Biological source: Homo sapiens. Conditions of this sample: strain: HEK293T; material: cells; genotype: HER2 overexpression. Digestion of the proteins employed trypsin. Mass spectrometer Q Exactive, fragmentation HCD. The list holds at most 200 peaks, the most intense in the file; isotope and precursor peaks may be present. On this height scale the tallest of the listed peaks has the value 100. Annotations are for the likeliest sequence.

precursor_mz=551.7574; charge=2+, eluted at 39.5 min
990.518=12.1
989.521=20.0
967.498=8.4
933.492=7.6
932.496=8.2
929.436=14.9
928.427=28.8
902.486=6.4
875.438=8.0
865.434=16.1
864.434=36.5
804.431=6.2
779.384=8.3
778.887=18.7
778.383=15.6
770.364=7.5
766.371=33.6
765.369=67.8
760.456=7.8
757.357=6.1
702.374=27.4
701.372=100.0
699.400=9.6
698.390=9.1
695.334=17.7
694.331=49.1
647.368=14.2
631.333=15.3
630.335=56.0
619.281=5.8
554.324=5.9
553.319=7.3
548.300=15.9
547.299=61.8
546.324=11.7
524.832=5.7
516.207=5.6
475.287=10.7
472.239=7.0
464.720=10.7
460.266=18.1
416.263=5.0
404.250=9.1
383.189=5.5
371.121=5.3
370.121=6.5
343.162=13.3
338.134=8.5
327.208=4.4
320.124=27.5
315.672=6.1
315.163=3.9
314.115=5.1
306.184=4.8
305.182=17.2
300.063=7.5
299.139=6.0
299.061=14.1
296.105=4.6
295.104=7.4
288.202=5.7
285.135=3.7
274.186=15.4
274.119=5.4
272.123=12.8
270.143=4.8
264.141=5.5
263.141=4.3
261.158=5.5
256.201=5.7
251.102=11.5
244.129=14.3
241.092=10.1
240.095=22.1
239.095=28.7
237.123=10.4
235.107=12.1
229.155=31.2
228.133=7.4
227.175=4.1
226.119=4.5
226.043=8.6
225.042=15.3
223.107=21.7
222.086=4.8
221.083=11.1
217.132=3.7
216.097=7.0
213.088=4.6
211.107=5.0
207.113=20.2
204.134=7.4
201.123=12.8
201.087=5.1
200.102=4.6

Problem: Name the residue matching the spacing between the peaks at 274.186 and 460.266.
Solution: Peak-to-peak difference 186.080; matches tryptophan (W), residue mass 186.079.

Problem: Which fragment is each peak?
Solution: [(274.186, "y2"), (460.266, "y3"), (547.299, "y4"), (694.331, "y5"), (765.369, "y6"), (383.189, "y6^2+"), (928.427, "y7"), (464.720, "y7^2+"), (338.134, "b3"), (630.335, "y5-CH4SO"), (701.372, "y6-CH4SO"), (864.434, "y7-CH4SO"), (320.124, "b3-H2O"), (548.300, "y4 iso1"), (631.333, "y5-CH4SO iso1"), (695.334, "y5 iso1"), (702.374, "y6-CH4SO iso1"), (766.371, "y6 iso1"), (865.434, "y7-CH4SO iso1"), (929.436, "y7 iso1")]

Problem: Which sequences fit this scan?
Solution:
1. SSYAM(+15.99)SWVR, 99%

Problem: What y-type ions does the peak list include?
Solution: y2, y3, y4, y5, y6 and y7.